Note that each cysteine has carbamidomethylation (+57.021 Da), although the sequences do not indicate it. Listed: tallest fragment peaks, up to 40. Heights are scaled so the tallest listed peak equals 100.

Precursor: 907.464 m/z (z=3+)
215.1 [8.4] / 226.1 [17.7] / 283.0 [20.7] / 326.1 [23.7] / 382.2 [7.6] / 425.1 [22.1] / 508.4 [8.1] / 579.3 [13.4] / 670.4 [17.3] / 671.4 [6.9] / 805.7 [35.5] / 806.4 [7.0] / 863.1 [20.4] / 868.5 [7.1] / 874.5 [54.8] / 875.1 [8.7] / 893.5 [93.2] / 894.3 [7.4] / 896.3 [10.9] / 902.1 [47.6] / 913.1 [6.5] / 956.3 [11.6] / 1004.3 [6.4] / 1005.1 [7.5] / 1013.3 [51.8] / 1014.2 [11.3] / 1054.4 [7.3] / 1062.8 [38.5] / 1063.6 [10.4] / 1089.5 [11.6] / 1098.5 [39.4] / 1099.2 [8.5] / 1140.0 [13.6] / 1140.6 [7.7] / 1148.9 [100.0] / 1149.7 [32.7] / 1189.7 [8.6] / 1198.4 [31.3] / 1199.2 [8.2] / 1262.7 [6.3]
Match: [+43.0058]-GPQVTAVNSVDTSTAEAAPPRREAPR 30%
Neutral mass: 2719.370 Da
Explained peaks: 805.7 (y15++) | 956.3 (y18++) | 1013.3 (y19++) | 1062.8 (y20++) | 1098.5 (y21++) | 1148.9 (y22++) | 1198.4 (y23++) | 874.5 (y25+++) | 326.1 (b3) | 425.1 (b4) | 1189.7 (b23++) | 1004.3 (y19-H2O++) | 508.4 (b5-H2O) | 579.3 (b6-H2O) | 863.1 (y16++ or b18-H2O++) | 1089.5 (y21-H2O++ or y21-NH3++) | 1140.0 (y22-H2O++ or y22-NH3++)

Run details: The sample derives from Methylorubrum extorquens PA1. Conditions of this sample: strain: PA1; material: bacterial cells. Enzyme used for proteolysis: trypsin. Fragmentation: HCD; instrument: Orbitrap Fusion. Expect fragment mass errors of up to 0.5 m/z.